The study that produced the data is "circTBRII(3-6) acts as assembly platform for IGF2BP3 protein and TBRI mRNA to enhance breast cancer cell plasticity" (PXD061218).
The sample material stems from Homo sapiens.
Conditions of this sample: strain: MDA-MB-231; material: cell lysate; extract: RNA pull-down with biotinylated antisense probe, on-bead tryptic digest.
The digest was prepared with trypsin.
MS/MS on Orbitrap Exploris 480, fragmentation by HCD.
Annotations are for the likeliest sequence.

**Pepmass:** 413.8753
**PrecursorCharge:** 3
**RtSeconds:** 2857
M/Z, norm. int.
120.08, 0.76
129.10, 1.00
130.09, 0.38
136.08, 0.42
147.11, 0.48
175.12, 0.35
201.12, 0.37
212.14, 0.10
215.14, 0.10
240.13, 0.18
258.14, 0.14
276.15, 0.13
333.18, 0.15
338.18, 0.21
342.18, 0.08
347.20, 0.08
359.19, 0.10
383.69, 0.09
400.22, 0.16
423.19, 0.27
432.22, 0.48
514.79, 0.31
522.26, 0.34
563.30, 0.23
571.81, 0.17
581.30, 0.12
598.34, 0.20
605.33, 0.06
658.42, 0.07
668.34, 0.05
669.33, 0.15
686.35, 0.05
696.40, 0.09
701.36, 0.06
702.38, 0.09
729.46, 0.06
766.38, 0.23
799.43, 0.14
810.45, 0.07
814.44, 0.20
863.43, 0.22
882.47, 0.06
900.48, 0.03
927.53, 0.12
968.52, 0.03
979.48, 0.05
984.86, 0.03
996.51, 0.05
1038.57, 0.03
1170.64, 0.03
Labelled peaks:
mz,ion
147.11,y1
276.15,y2
423.19,y3
522.26,y4
669.33,y5
766.38,y6
383.69,y6 2+
863.43,y7
432.22,y7 2+
129.10,y1-H2O
130.09,y1-NH3
258.14,y2-H2O
359.19,y3-CH4SO
605.33,y5-CH4SO
702.38,y6-CH4SO
799.43,y7-CH4SO
400.22,y7-CH4SO 2+
927.53,y8-CH4SO
342.18,int(PPF)
120.08,immonium F
Sequences that fit:
1. M(ox)TKPPFVM(ox)EK	secure, 99%
Modified residues: oxidation on M1 and oxidation on M8; Molecular formula: C55H90N12O16S2; Error: +0.1 ppm; Share of listed intensity explained: 58%; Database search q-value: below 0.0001; Protein: Mitogen-activated protein kinase kinase kinase 20 (MAP3K20, Q9NYL2); Protein positions: 490-499; Precursor neutral mass: 1238.604 Da